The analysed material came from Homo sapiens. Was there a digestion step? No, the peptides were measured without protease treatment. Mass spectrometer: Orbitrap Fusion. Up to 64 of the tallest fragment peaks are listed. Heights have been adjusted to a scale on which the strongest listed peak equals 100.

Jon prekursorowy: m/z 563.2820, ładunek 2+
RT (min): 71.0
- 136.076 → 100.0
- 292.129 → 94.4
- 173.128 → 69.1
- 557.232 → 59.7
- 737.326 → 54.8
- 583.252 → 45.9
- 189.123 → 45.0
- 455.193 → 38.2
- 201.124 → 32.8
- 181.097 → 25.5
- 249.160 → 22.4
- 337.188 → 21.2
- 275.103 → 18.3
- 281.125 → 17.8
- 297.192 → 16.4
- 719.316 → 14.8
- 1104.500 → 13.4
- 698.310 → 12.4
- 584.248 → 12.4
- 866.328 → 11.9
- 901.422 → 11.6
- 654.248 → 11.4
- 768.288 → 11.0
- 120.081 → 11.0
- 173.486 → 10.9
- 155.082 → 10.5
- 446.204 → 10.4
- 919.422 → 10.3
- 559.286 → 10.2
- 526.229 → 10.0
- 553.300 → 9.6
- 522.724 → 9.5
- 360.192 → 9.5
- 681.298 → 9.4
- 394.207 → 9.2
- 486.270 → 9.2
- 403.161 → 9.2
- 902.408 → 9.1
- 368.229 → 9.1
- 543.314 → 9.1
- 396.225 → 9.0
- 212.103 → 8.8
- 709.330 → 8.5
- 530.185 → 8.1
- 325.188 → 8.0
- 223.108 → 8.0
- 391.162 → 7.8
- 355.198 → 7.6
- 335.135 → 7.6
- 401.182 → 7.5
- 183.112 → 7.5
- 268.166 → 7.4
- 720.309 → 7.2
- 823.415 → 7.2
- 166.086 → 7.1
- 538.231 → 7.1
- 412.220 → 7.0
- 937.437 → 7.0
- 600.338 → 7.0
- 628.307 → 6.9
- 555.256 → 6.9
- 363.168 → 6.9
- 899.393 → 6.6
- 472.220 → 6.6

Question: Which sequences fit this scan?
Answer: YQYAGPGLSLG
Confidence: 0.99

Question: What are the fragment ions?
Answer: 136.076 = imm. Y, 292.129 = b2, 173.128 = LS-CO internal, 737.326 = b7, 583.252 = b5, 189.123 = y2, 455.193 = b3, 201.124 = LS internal, 275.103 = b2-NH3, 719.316 = b7-H2O, 155.082 = GP internal, 526.229 = b4, 543.314 = y6, 212.103 = GPG internal, 709.330 = a7, 325.188 = GPGL internal, 355.198 = PGLS internal, 183.112 = LS-H2O internal, 268.166 = PGL internal, 937.437 = b9, 600.338 = y7, 555.256 = a5, 363.168 = QYA internal